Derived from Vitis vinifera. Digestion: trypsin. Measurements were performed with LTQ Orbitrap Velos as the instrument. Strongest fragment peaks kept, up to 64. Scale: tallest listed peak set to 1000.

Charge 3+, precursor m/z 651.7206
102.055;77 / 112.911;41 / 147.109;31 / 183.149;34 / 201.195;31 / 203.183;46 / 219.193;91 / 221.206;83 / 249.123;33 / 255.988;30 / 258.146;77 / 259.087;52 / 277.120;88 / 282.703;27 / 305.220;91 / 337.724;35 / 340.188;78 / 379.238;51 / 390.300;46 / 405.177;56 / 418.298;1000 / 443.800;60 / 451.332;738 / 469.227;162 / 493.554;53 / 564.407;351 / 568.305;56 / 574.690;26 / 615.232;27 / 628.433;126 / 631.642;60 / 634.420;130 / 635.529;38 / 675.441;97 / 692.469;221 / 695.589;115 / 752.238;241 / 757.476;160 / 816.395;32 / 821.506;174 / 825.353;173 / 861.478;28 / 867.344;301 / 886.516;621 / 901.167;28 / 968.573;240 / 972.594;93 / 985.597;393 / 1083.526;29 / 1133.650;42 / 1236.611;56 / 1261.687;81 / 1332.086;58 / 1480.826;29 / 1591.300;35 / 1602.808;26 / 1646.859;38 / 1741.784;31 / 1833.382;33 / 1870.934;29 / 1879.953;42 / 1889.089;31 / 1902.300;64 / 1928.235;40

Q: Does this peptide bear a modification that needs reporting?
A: Yes, the following: an iTRAQ 8-plex tag on the N-terminus and an iTRAQ 8-plex tag on K11.

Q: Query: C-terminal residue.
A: K, lysine.

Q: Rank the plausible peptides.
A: [iTRAQ8plex]-IPIEEVFEQLK[iTRAQ8plex]
Confidence: 99%

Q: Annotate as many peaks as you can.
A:
451.332,y1
564.407,y2
282.703,y2^2
692.469,y3
821.506,y4
968.573,y5
418.298,b1
628.433,b3
757.476,b4
886.516,b5
985.597,b6
1261.687,b8
675.441,y3-NH3
390.300,a1
249.123,FE-CO internal
277.120,FE internal
340.188,PIE internal
405.177,FEQ internal
469.227,PIEE internal
568.305,PIEEV internal
102.055,E immonium

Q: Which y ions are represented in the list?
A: y1, y2, y3, y4 and y5.

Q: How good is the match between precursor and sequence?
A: Error -2.3 ppm vs. calculated m/z 651.7221.

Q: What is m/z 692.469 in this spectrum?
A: m/z 692.469 is y3: the last 3 residues (QLK), charge 1+.

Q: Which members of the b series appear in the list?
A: b1, b3, b4, b5, b6 and b8.